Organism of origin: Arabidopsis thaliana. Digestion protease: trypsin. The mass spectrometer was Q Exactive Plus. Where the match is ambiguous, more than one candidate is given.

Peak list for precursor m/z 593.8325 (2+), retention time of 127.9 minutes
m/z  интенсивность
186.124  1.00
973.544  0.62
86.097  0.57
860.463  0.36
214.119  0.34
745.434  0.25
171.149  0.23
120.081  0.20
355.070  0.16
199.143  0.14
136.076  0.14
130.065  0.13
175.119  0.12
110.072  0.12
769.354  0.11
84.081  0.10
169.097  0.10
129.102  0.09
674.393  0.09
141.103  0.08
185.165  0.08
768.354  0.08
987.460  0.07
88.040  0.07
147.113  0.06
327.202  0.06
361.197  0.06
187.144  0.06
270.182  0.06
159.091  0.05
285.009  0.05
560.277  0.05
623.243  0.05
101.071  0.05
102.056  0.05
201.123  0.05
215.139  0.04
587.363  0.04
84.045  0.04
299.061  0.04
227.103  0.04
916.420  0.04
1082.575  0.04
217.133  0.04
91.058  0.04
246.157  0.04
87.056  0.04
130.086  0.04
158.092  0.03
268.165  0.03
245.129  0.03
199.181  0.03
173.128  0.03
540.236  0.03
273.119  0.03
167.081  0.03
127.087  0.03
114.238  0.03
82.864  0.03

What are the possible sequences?
  NVLDASILWR (prob. 99%)

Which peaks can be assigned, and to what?
y1 175.119 | y2 361.197 | y4 587.363 | y5 674.393 | y6 745.434 | y7 860.463 | y8 973.544 | b2 214.119 | b3 327.202 | y1-NH3 158.092 | a1 87.056 | a2 186.124 | int SI-CO 173.128 | int SI 201.123 | imm. L/I 86.097 | imm. D 88.040 | imm. W 159.091